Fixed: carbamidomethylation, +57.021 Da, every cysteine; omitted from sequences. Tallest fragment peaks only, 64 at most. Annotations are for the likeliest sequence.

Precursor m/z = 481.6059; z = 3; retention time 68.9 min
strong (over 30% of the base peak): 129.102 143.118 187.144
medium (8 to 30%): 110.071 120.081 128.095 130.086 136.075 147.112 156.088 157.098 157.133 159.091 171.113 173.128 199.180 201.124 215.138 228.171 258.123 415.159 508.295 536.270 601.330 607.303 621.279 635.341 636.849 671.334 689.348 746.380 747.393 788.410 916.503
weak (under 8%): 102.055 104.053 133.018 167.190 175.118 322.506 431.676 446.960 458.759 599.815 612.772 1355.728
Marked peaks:
mz,ion
147.112,y1 +K
689.348,y6
788.410,y7 +V
916.503,y8 +K
458.759,y8++
508.295,y9++ +V
601.330,y10++ +W
636.849,y11++ +A
171.113,b2 +GL
129.102,y1-H2O
130.086,y1-NH3
228.171,y2-H2O
671.334,y6-H2O
143.118,a2
102.055,imm(E)
159.091,imm(W)
Ranking:
1. GLAWVKVEQEGVK: 99%
Mods: none | Formula: C66H107N17O19 | Precursor error: +2.0 ppm | Share of listed intensity explained: 51% | Cleavages seen: 7 of 12 | Protein match: Aspartate--tRNA(Asp/Asn) ligase (aspS, A0ABM5LZS3) | Residues: 355-367 | Organism: Bacillus atrophaeus | Order not shown by the fragments: G1-L2, E8-V12

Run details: The origin of the sample is Bacillus atrophaeus ATCC 9372. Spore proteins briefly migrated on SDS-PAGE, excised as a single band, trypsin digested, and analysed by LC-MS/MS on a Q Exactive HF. Sample conditions: strain: ATCC 9372; material: spores; extract: SDS-PAGE single band, trypsin digest. Enzyme: trypsin. MS/MS acquired on Q Exactive HF.